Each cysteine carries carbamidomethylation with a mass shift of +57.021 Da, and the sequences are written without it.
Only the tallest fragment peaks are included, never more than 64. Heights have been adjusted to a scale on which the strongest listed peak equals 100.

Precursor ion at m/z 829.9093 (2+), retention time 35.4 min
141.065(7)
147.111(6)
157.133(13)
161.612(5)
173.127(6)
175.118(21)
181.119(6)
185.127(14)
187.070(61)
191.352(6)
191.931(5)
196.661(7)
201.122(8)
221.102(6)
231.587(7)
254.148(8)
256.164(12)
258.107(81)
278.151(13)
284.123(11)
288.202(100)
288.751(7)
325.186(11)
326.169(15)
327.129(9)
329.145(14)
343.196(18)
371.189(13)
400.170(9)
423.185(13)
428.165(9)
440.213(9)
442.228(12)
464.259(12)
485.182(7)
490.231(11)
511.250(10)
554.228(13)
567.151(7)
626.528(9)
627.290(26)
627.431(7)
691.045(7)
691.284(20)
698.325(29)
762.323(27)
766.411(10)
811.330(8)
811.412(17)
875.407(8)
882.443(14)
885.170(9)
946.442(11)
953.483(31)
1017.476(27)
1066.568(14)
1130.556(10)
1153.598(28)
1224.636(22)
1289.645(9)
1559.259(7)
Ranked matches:
1. GEALASIAAIAHM[+15.9949]EMK [65%]
2. GEALASIAAIAHMEM[+15.9949]K [35%]
The doubt is over which residue is modified.
Source protein: DNA mismatch repair protein MutL (mutL, A5FNH2)
Location: 98-113
Species: Flavobacterium johnsoniae
Fragment annotation, taking the likeliest candidate: 147.111 y1 +K, 278.151 y2 +M, 554.228 y4 +M[+15.9949]E, 691.284 y5 +H, 762.323 y6 +A, 875.407 y7 +I, 946.442 y8 +A, 1017.476 y9 +A, 1130.556 y10 +I, 187.070 b2 +GE, 258.107 b3 +A, 371.189 b4 +L, 442.228 b5 +A, 490.231 y4-CH4SO, 627.290 y5-CH4SO, 698.325 y6-CH4SO, 811.412 y7-CH4SO, 882.443 y8-CH4SO, 953.483 y9-CH4SO, 1066.568 y10-CH4SO, 1153.598 y11-CH4SO, 1224.636 y12-CH4SO, 511.250 b6-H2O, 766.411 b9-H2O, 343.196 a4, 256.164 internal-ALA

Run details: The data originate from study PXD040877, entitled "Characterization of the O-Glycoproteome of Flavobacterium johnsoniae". The material is from Flavobacterium johnsoniae UW101. Experimental condition: strain: UW101; material: soluble fraction; extract: SDS-PAGE gel bands, trypsin digest. The protease here was trypsin. Data acquired on Orbitrap Fusion Lumos.